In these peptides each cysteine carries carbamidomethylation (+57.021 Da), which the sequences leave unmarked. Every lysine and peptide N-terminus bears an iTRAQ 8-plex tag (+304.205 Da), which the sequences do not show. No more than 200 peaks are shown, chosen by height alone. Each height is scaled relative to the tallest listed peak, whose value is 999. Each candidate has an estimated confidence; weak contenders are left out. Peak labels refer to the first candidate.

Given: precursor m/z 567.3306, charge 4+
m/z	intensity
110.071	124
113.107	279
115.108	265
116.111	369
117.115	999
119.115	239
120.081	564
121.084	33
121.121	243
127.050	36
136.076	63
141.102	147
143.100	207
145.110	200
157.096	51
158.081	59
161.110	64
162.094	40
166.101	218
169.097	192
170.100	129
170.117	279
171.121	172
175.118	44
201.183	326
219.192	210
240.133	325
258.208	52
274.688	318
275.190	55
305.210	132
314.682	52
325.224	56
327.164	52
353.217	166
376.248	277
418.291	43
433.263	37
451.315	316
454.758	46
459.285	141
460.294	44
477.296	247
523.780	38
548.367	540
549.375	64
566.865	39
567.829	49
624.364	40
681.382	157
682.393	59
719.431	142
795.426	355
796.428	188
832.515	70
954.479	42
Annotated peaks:
451.315 y_1 +K
548.367 y_2 +P
274.688 y_2++
719.431 y_4 +GN
832.515 y_5 +I
376.248 b_1 +A
477.296 b_2 +T
624.364 b_3 +F
681.382 b_4 +G
795.426 b_5 +N
459.285 b_2-H2O
141.102 int. PA-CO
169.097 int. PA
240.133 int. PAA
327.164 int. SPAA
353.217 int. PAAI
305.210 whole tag
113.107 tag reporter
115.108 tag reporter
116.111 tag reporter
117.115 tag reporter
119.115 tag reporter
121.121 tag reporter
275.190 y_2++ M+1
549.375 y_2 M+1
796.428 b_5 M+1
ID: ATFGNLSSPAAIIGNPK
Estimated confidence: confident, 99%
Modifications: only the fixed ones
Elemental formula: C88[13C]14H168N26[15N]2O29
Calculated monoisotopic mass: 2265.2942 Da
Intensity explained: 65%
Cleavages seen: 9 of 16
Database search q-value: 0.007
Protein: Beta globin (Q8JH87)
Observed mass: 2265.293 Da

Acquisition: The specimen is from Ctenopharyngodon idella. The protein sample was treated with trypsin for digestion. Instrument used: Q Exactive.